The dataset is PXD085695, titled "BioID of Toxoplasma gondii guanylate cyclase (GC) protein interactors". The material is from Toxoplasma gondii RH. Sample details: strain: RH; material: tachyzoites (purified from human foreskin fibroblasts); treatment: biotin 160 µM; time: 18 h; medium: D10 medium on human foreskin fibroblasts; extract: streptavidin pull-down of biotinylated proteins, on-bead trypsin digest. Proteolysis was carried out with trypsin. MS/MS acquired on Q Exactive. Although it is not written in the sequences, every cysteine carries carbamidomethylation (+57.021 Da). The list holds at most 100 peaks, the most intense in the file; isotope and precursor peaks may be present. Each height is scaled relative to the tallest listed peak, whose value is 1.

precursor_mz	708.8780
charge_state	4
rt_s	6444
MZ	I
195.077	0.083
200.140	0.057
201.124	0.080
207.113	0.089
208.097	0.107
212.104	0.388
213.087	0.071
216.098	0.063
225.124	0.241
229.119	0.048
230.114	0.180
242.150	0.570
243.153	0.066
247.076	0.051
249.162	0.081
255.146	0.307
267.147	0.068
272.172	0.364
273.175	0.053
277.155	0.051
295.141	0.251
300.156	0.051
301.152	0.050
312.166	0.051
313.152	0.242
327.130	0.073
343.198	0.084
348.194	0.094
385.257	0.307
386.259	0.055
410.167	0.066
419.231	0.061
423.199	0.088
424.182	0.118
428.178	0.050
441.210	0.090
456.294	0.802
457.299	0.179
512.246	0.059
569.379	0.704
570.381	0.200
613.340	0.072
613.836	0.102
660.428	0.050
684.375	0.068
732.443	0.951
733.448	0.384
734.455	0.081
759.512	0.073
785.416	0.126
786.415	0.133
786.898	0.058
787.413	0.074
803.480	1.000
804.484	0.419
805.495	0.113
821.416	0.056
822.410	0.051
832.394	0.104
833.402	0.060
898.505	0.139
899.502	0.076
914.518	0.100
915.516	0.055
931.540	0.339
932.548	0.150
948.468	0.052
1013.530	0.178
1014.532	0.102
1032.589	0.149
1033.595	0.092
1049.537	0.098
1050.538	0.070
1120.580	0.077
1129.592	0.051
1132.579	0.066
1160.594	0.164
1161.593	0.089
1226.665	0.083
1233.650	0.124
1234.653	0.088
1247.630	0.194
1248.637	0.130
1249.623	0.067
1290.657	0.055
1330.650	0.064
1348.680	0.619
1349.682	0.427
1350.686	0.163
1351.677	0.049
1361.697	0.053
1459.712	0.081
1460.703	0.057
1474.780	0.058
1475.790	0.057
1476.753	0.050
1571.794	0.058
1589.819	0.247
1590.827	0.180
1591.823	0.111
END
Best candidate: LQTSFDLTRLDALDPNTQAYLALPR (99%)
Modified residues: none
Formula: C126H202N34O40
Calculated monoisotopic mass: 2831.4818 Da
Cleavages seen: 13 of 24
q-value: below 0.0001
Fragment matches:
- 272.172: y2
- 385.257: y3
- 456.294: y4
- 569.379: y5
- 732.443: y6
- 803.480: y7
- 931.540: y8
- 1032.589: y9
- 242.150: b2
- 343.198: b3
- 1361.697: b12
- 1474.780: b13
- 1589.819: b14
- 255.146: y2-NH3
- 914.518: y8-NH3
- 1129.592: y10-NH3
- 1226.665: y11-NH3
- 613.340: y11-H2O(2+)
- 613.836: y11-NH3(2+)
- 225.124: b2-NH3
- 786.415: b14-H2O(2+)
- 786.898: b14-NH3(2+)
- 201.124: DL-CO internal
- 212.104: PN internal
- 213.087: DP internal
- 216.098: NT internal
- 229.119: DL internal
- 230.114: QT internal
- 249.162: YL-CO internal
- 277.155: YL internal
- 295.141: PNT-H2O internal
- 300.156: LDA internal
- 301.152: TQA internal
- 313.152: PNT internal
- 327.130: DPN internal
- 348.194: AYL internal
- 419.231: AYLA internal
- 428.178: DPNT internal
- 441.210: PNTQ internal
- 512.246: PNTQA internal
- 243.153: b2+i
- 273.175: y2+i
- 386.259: y3+i
- 457.299: y4+i
- 570.381: y5+i
- 733.448: y6+i
- 734.455: y6+2i
- 804.484: y7+i
- 915.516: y8-NH3+i
- 932.548: y8+i
- 1033.595: y9+i
- 1475.790: b13+i
- 1590.827: b14+i
- 1591.823: b14+2i